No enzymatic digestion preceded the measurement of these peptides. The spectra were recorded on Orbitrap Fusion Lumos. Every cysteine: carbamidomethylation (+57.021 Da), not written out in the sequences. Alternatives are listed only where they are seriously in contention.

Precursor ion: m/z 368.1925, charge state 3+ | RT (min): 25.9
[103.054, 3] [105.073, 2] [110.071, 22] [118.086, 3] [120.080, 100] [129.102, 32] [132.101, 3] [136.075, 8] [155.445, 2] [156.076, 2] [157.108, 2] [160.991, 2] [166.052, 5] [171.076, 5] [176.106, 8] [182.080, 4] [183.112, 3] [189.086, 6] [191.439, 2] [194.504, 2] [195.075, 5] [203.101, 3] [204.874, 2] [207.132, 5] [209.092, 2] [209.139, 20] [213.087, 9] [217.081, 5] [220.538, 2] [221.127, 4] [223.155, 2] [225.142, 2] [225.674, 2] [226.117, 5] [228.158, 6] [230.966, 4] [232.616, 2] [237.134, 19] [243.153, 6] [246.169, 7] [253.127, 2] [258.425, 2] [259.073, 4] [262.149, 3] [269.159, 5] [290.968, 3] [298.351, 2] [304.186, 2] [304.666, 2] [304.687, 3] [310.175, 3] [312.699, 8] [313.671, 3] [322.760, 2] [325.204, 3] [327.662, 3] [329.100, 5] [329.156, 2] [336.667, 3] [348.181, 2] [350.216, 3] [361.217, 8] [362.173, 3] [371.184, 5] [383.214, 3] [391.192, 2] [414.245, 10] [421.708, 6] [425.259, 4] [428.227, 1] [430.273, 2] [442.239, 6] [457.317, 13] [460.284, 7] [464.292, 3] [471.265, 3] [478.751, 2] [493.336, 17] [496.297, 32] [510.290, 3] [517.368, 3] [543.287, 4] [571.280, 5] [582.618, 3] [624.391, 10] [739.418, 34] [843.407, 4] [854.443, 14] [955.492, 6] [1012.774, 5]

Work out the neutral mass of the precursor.
The expression (m/z − 1.00728) × 3 evaluates to 1101.556 Da.

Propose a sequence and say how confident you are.
FTDDKARHL
Confidence in the match: firm

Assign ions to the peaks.
imm H 110.071, imm F 120.080, y1 132.101, internal-TD-CO 189.086, internal-TD 217.081, a2 221.127, y2 269.159, y5-NH3++ 304.186, y5++ 312.699, y3 425.259, internal-DKAR 471.265, y4 496.297, y5 624.391, y6 739.418, y7 854.443, y8 955.492

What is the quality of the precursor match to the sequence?
With a calculated m/z of 368.1928, the error comes to -0.9 ppm.

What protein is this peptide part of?
Carnitine O-palmitoyltransferase 2, mitochondrial (CPT2, P23786, Homo sapiens), residues 235 to 243.

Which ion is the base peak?
The peak at m/z 120.080 is imm F: the immonium ion of phenylalanine.